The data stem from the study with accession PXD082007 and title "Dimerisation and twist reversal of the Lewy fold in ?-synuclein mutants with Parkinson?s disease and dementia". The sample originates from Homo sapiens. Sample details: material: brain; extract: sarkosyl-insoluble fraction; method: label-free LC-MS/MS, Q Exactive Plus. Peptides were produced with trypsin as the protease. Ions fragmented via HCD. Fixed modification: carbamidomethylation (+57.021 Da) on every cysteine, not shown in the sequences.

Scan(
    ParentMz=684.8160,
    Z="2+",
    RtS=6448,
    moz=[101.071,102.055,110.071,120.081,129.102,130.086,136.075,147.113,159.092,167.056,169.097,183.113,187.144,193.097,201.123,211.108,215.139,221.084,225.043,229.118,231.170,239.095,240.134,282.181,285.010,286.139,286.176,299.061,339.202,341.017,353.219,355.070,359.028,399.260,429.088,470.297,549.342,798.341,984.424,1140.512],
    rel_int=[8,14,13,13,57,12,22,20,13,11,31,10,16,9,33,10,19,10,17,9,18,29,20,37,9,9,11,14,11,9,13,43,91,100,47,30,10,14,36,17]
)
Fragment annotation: 147.11 -> y1 | 798.34 -> y6 | 984.42 -> y7 | 1140.51 -> y9 | 229.12 -> b2 | 286.14 -> b3 | 129.10 -> y1-18 | 130.09 -> y1-17 | 211.11 -> b2-18 | 102.06 -> a1 | 201.12 -> a2 | 136.08 -> Y immonium | 159.09 -> W immonium
Hits:
#1 EVGVWDNYCVK | firm
PTMs: only the fixed ones
Monoisotopic mass: 1367.6180 Da
Precursor error: -0.4 ppm
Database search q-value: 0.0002
From protein: T-complex protein 1 subunit zeta (CCT6A, P40227)
Cleavage: one end was not made by the enzyme
Order taken from the database: E1-V2, D6-V10